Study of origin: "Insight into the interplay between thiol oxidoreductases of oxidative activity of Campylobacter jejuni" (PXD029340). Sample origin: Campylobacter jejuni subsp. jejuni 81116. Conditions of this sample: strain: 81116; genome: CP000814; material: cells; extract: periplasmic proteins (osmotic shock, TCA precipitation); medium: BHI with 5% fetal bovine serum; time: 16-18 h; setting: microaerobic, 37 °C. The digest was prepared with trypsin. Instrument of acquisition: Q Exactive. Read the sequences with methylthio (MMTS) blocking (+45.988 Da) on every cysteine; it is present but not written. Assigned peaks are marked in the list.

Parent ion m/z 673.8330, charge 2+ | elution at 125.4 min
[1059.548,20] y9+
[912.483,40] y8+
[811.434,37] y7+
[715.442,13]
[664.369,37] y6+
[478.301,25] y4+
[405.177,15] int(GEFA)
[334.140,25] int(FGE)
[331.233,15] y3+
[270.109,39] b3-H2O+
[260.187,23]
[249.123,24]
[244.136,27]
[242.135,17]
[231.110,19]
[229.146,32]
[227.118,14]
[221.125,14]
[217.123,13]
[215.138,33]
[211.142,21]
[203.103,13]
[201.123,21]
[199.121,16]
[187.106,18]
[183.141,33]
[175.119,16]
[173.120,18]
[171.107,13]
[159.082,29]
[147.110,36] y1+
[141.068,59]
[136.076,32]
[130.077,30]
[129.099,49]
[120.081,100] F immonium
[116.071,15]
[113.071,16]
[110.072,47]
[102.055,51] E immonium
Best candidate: GTEFTFGEFALK
ID confidence: 99%
Formula: C64H91N13O19; Calculated monoisotopic mass: 1345.6554 Da; Precursor mass error: -2.9 ppm; Bonds covered: 7 of 11; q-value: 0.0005; From protein: Large ribosomal subunit protein uL16 (rplP, A8FP14); Protein positions: 24-35; Measured neutral mass: 1345.651 Da; Order taken from the database: G1-E3, G7-E8, A10-L11